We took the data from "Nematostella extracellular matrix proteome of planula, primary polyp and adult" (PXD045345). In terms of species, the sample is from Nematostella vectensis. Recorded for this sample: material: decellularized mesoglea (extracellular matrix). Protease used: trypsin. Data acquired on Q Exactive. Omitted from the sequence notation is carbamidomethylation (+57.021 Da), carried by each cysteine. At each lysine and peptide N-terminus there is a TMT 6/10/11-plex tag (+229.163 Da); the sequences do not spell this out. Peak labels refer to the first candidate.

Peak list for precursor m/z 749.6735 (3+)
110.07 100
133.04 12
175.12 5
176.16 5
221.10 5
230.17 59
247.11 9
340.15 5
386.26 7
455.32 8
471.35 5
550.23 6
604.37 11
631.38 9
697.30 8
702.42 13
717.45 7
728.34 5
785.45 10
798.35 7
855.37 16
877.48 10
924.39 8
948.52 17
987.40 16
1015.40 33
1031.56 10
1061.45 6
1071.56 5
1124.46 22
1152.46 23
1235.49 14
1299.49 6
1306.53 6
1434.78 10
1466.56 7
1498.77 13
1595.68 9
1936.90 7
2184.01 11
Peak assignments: imm(H) (110.07), imm(C(cam)) (133.04), cleaved tag (230.17), y2 (247.11), int. KP (455.32), int. LK (471.35), b2 (550.23), y3 (604.37), int. CLK (631.38), b3 (697.30), int. ACLK (702.42), y4 (717.45), prec-CH4SO+++ (728.34), b4 (798.35), b5 (855.37), y5 (877.48), y6 (948.52), a6 (987.40), b6 (1015.40), y7-CH4SO (1031.56), a7 (1124.46), b7 (1152.46), b8-CH4SO (1235.49), b8 (1299.49), b9-CH4SO (1306.53), b10-CH4SO (1466.56), b12-CH4SO (1936.90)
Putative peptide: CCFTGCHM(+15.99)ACLKPM 98%
Modifications: oxidation on M8; Chemical formula: C87[13C]8H153N23[15N]2O25S6; Calculated monoisotopic mass: 2246.0003 Da; Mass error: -0.7 ppm; Intensity explained: 82%; Bonds covered: 11 of 13; Source protein: WAP domain-containing protein (NEMVEDRAFT_v1g113727, A7SCV5); Location: 37-50; Taxon: Nematostella vectensis; Termini: one end was not made by the enzyme; Stretches of unproven order: C1-C2, P13-M14